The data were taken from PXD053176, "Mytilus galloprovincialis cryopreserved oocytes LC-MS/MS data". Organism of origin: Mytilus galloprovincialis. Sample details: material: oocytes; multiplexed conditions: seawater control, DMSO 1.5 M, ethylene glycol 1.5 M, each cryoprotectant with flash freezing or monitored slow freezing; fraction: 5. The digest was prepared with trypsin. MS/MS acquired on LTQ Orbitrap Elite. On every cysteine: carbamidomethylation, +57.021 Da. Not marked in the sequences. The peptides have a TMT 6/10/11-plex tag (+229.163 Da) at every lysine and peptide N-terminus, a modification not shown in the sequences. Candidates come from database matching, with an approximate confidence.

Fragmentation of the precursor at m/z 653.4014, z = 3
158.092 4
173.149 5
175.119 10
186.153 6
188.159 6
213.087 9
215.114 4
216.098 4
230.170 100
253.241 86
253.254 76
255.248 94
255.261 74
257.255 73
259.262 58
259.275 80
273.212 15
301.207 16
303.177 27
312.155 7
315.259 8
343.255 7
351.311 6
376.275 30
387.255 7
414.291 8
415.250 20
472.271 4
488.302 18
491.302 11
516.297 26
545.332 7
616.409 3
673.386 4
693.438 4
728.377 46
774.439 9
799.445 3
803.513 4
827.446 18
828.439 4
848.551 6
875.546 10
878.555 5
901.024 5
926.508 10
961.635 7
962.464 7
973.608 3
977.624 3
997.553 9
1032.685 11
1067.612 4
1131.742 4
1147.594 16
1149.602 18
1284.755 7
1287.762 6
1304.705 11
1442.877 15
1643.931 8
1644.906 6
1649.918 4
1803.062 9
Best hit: ANTPDVVALKDK
Reliability: 0.99
Modifications: only the fixed ones; Chemical formula: C79[13C]12H155N18[15N]3O25; Calculated mass: 1957.1817 Da; Share of listed intensity explained: 31%; Cleavages seen: 10 of 11; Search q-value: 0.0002; Protein match: Cytochrome c oxidase subunit 4 (G5D8W4); Protein positions: 28-39; Taxon: Mytilus galloprovincialis; Measured neutral mass: 1957.182 Da
Peak labels: 230.170 -> cleaved tag | 273.212 -> a1 | 301.207 -> b1 | 312.155 -> int. PDV | 376.275 -> y1 | 387.255 -> a2 | 415.250 -> b2 | 488.302 -> a3 | 491.302 -> y2 | 516.297 -> b3 | 728.377 -> b5 | 799.445 -> a6 | 827.446 -> b6 | 848.551 -> y3 | 926.508 -> b7 | 961.635 -> y4 | 997.553 -> b8 | 1032.685 -> y5 | 1131.742 -> y6
Apparently also in the isolation window: IAMQTLDAGR, 2+, precursor 652.86. Ions: 175.119 -> y1 | 303.177 -> y3 | 414.291 -> b2 | 545.332 -> b3 | 673.386 -> b4 | 774.439 -> b5